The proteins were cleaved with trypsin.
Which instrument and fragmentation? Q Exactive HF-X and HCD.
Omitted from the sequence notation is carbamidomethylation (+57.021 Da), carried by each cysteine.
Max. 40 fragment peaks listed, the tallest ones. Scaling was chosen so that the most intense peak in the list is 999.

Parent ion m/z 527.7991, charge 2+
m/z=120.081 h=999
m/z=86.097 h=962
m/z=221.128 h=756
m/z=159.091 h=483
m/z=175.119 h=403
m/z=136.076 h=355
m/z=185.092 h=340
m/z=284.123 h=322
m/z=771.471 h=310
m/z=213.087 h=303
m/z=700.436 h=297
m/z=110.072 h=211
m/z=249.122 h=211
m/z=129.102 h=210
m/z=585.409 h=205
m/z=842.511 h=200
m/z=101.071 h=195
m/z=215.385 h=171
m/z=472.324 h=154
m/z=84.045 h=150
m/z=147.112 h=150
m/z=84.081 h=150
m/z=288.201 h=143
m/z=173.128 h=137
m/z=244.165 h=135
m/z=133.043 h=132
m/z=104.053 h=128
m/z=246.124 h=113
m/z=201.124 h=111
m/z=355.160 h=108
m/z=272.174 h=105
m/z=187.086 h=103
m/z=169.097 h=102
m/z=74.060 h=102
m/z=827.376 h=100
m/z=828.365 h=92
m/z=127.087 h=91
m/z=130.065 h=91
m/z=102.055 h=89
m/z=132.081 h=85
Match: DPAADIALLR
Est. probability: 0.99
Alternative assignments: none
Chemical formula: C46H79N13O15
Theoretical neutral mass: 1053.5819 Da
Mass error: +1.7 ppm
Share of listed intensity explained: 39%
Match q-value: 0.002
Neutral mass: 1053.584 Da
Specificity: one end was not made by the enzyme
Residues the ladder does not order: D1-P2, A7-L8
Explained peaks: 175.119 (y1 +R), 288.201 (y2 +L), 472.324 (y4 +AL), 585.409 (y5 +I), 700.436 (y6 +D), 771.471 (y7 +A), 842.511 (y8 +A), 213.087 (b2 +DP), 284.123 (b3 +A), 355.160 (b4 +A), 185.092 (a2), 86.097 (imm(L/I))